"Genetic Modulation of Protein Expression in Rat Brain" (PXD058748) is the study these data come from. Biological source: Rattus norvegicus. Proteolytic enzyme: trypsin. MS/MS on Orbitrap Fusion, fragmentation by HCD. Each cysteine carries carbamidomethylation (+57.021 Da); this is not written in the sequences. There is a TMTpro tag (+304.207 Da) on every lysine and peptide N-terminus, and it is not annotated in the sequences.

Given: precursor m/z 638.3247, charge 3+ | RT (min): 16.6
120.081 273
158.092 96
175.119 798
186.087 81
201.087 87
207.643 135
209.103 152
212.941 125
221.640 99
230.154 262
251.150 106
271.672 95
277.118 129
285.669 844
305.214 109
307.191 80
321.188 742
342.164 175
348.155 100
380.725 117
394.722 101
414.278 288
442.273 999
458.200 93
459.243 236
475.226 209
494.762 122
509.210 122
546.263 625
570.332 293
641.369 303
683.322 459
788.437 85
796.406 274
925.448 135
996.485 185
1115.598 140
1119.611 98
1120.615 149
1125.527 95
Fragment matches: [(175.12, "y1"), (475.23, "y4"), (546.26, "y5"), (683.32, "y6"), (342.16, "y6++"), (796.41, "y7"), (925.45, "y8"), (996.49, "y9"), (1125.53, "y10"), (442.27, "b1"), (221.64, "b1++"), (570.33, "b2"), (285.67, "b2++"), (641.37, "b3"), (321.19, "b3++"), (788.44, "b4"), (394.72, "b4++"), (459.24, "b5++"), (494.76, "b6++"), (158.09, "y1-NH3"), (458.20, "y4-NH3"), (414.28, "a1"), (186.09, "internal AN"), (201.09, "internal EA"), (209.10, "internal HA"), (251.15, "internal LH"), (277.12, "internal FE"), (348.16, "internal AFE"), (120.08, "immonium F"), (305.21, "tag ion")]
Candidates, best first: {"HQAFEAELHANADR": 0.99}
PTMs: only the fixed ones; Molecular formula: C76[13C]7H126N24[15N]2O26; Calculated mass: 1911.9512 Da; Precursor mass error: +0.6 ppm; Observed mass: 1911.952 Da